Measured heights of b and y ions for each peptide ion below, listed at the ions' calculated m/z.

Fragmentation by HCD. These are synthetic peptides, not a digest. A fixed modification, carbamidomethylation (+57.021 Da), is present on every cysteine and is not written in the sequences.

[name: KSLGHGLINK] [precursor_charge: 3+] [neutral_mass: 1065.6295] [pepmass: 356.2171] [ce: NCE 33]
147.113, 73% y1
216.134, 5% b2
261.156, 100% y2
262.153, 27% b5^2
290.664, 24% b6^2
341.206, 35% y6^2
347.206, 14% b7^2
369.716, 38% y7^2
374.240, 35% y3
386.240, 14% b4
426.259, 14% y8^2
460.769, 5% b9^2
469.775, 19% y9^2
487.324, 11% y4
544.345, 68% y5
580.320, 16% b6
681.404, 14% y6
693.404, 14% b7
738.426, 41% y7
END

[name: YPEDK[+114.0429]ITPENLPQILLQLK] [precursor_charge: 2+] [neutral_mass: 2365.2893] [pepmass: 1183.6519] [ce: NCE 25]
260.197, 3% y2
388.255, 16% y3
501.340, 12% y4
505.193, 8% b4
614.424, 15% y5
727.508, 7% y6
747.331, 29% b5
860.415, 72% b6
876.944, 4% b14^2
931.559, 12% y15^2
933.486, 10% b15^2
952.619, 44% y8
961.463, 94% b7
989.073, 9% y16^2
1053.594, 8% y17^2
1065.703, 7% y9
1102.120, 22% y18^2
1110.599, 16% b18^2
1179.746, 8% y10
1187.558, 6% b9
1301.601, 6% b10
1405.841, 100% y12
1414.685, 24% b11
1506.889, 57% y13
1619.973, 12% y14
1752.880, 5% b14
END

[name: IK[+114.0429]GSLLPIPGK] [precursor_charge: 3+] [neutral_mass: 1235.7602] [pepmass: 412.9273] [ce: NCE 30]
147.113, 14% y1
204.134, 10% y2
256.166, 12% y5^2
301.187, 100% y3
356.229, 3% b2
413.251, 3% b3
414.271, 4% y4
500.283, 12% b4
511.324, 21% y5
613.367, 34% b5
726.451, 5% b6
END

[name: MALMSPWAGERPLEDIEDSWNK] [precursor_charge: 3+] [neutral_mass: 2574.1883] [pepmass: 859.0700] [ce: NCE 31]
147.113, 9% y1
203.085, 100% b2
261.156, 32% y2
316.169, 83% b3
447.235, 9% y3
534.267, 30% y4
649.294, 11% y5
751.368, 3% y12^2
778.337, 4% y6
785.381, 3% b14^2
815.889, 3% y13^2
844.400, 14% y14^2
879.918, 17% y15^2
891.421, 12% y7
972.958, 11% y16^2
1006.448, 4% y8
1021.471, 78% b18^2
1064.988, 59% b19^2
1130.521, 32% y19^2
1135.490, 3% y9
1187.063, 13% y20^2
1222.581, 9% y21^2
1345.627, 3% y11
END

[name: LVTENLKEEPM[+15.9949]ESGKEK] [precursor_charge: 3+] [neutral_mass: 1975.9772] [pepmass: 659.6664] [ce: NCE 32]
147.113, 17% y1
213.160, 64% b2
276.155, 10% y2
314.207, 8% b3
443.250, 9% b4
461.221, 50% y8^2
548.304, 33% y5
590.264, 6% y10^2
650.826, 11% b11^2
677.346, 24% y6
715.348, 11% b12^2
758.864, 9% b13^2
767.875, 52% y13^2
824.382, 16% y7
832.396, 16% y14^2
851.422, 40% b15^2
882.920, 89% y15^2
921.435, 100% y8
932.454, 21% y16^2
1050.477, 33% y9
1179.520, 43% y10
END

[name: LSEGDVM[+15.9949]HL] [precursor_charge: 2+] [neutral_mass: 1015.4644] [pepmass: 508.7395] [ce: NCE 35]
132.102, 20% y1
201.123, 47% b2
269.161, 100% y2
416.196, 41% y3
515.265, 22% y4
630.292, 11% y5
687.313, 59% y6
816.356, 31% y7
885.377, 6% b8
903.388, 57% y8
END

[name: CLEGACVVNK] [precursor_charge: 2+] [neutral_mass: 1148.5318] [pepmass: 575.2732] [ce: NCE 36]
147.113, 45% y1
261.156, 100% y2
274.122, 88% b2
360.224, 77% y3
403.165, 38% b3
459.293, 24% y4
460.186, 8% b4
619.323, 27% y5
690.360, 13% y6
747.382, 83% y7
876.424, 93% y8
989.508, 6% y9
END

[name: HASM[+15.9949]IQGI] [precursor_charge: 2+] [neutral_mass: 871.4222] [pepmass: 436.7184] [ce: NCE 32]
132.102, 33% y1
189.123, 33% y2
209.103, 33% b2
222.089, 10% b4^2
278.631, 4% b5^2
296.135, 22% b3
371.171, 5% b7^2
443.171, 100% b4
556.255, 40% b5
684.313, 15% b6
741.335, 8% b7
END

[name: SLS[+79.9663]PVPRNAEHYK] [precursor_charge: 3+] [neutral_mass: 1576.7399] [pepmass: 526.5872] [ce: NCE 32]
147.113, 14% y1
201.123, 33% b2
310.176, 23% y2
368.122, 6% b3
447.235, 9% y3
459.233, 5% y7^2
507.759, 65% y8^2
557.294, 20% y9^2
576.278, 9% y4
605.820, 100% y10^2
689.319, 19% y11^2
1014.512, 13% y8
END